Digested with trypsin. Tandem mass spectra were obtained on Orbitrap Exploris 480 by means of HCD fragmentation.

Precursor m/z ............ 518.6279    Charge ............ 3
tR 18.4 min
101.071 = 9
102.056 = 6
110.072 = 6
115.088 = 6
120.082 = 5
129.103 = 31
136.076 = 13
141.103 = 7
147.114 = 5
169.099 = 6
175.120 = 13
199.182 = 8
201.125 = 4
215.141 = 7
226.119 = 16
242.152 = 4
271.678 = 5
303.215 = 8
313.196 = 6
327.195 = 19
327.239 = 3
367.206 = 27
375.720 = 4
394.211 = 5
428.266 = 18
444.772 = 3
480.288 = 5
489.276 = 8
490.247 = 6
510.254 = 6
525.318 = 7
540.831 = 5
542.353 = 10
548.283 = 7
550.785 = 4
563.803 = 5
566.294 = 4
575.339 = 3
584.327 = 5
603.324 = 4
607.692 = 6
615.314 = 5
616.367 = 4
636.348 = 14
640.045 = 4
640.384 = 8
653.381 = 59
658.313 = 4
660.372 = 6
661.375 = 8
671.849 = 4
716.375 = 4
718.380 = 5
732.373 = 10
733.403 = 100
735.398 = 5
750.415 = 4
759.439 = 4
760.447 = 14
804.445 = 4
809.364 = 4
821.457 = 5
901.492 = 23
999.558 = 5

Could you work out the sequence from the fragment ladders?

A precursor at m/z 518.6279 with charge 3+ means a neutral mass of 1552.862 Da.

y series (read from the C-terminus; start 19.018, water plus a proton):
y1 175.120: +156.102 = R
y2 303.215: +128.095 = K
y ion 489.276: +186.061 = possibly W, or A + D, or E + G
y ion 636.348: +147.072 = F
y ion 733.403: +97.055 = P
y ion 804.445: +71.042 = A
y ion 901.492: +97.047 = P
Delta (MH+ - last y): 652.38 = an unassigned stretch

Beginning at a proton (1.007), read the b ions from the N-terminus:
b ion 428.266: +427.259 = an unassigned stretch
b ion 525.318: +97.052 = P
b ion 653.381: +128.063 = Q
b ion 821.457: +168.076 = possibly A + P

Combined: <gap 427.259>PQPAPF<gap 186.061>KR. These steps give only the mass of each gap.

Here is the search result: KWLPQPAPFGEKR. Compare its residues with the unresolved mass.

The gap of 427.259 is KWL, calculated 427.258.
The gap of 186.061 is GE, calculated 186.064.
The peptide's calculated mass is 1552.851 Da.

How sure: firm
Peak annotations:
101.071	Imm-Q
102.056	Imm-E
120.082	Imm-F
141.103	int PA-CO
169.099	int PA
175.120	y1
226.119	int PQ
303.215	y2
327.195	b5 2+
367.206	y6 2+
375.720	b6 2+
394.211	y7-NH3 2+
428.266	b3
489.276	y4
525.318	b4
563.803	y10 2+
636.348	y5
653.381	b5
716.375	y6-NH3
733.403	y6
804.445	y7
821.457	b7
901.492	y8